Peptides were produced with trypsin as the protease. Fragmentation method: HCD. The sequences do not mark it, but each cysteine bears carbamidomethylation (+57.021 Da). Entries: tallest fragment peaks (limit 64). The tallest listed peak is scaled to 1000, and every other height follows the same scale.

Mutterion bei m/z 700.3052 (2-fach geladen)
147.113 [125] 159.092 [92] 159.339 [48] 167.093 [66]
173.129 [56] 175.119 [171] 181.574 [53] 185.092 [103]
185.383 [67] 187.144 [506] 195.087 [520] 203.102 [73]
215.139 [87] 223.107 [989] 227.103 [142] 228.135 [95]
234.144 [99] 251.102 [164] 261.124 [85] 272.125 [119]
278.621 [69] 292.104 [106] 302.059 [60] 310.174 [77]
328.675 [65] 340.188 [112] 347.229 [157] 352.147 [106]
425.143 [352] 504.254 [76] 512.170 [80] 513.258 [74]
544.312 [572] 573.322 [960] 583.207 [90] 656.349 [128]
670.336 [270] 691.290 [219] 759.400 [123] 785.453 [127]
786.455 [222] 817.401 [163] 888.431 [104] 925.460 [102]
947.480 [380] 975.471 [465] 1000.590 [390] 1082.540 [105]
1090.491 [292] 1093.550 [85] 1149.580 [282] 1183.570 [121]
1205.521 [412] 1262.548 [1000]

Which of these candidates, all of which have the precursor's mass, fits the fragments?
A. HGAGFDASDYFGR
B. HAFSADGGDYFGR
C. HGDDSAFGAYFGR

Option C, HGDDSAFGAYFGR. b and y ions matched to peaks: 4 for A, 2 for B and 13 for C.

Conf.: very high, 99%
Ions assigned: 167.093 is a2; 175.119 is y1; 195.087 is b2; 292.104 is b6(2+); 425.143 is b4; 512.170 is b5; 583.207 is b6; 670.336 is y6; 691.290 is parent-H2O(2+); 817.401 is y7; 888.431 is y8; 975.471 is y9; 1090.491 is y10; 1205.521 is y11; 1262.548 is y12